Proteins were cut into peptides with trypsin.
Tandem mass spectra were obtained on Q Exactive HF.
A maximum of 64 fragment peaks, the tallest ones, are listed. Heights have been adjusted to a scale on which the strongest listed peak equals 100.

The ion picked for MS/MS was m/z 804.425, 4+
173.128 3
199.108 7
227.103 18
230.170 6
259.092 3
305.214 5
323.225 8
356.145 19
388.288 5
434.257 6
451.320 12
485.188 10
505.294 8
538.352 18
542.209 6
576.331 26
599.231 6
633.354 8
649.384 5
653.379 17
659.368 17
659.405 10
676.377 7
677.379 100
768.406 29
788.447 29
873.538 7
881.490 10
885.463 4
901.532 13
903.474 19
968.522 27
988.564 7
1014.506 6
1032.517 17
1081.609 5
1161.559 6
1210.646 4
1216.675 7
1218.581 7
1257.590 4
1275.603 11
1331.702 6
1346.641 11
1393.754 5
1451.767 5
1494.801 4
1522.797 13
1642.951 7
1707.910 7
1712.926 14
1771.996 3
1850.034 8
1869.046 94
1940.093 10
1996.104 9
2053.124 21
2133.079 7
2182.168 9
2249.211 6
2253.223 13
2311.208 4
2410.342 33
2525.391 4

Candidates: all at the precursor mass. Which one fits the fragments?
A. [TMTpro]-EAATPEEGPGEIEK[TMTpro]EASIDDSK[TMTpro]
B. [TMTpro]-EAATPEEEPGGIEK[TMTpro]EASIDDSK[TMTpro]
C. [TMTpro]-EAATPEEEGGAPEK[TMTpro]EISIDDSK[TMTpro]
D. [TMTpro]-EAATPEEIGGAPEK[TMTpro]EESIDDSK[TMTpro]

C, peptide [TMTpro]-EAATPEEEGGAPEK[TMTpro]EISIDDSK[TMTpro].

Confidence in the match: confident
Interpreted peaks: 199.108 int. TP, 227.103 int. PE, 259.092 int. EE, 305.214 tag ion, 356.145 int. PEE, 434.257 b1, 451.320 y1, 485.188 int. PEEE, 505.294 b2, 538.352 y2, 542.209 int. PEEEG, 576.331 b3, 599.231 int. PEEEGG, 649.384 a4, 653.379 y3, 659.368 b4-H2O, 659.405 int. PEK[TMTpro], 677.379 b4, 768.406 y4, 788.447 int. PEK[TMTpro]E, 881.490 y5, 885.463 b6-H2O, 901.532 int. PEK[TMTpro]EI, 903.474 b6, 968.522 y6, 988.564 int. PEK[TMTpro]EIS, 1014.506 b7-H2O, 1032.517 b7, 1081.609 y7, 1161.559 b8, 1210.646 y8, 1218.581 b9, 1257.590 b10-H2O, 1275.603 b10, 1346.641 b11, 1642.951 y9, 1771.996 y10, 1869.046 y11, 1940.093 y12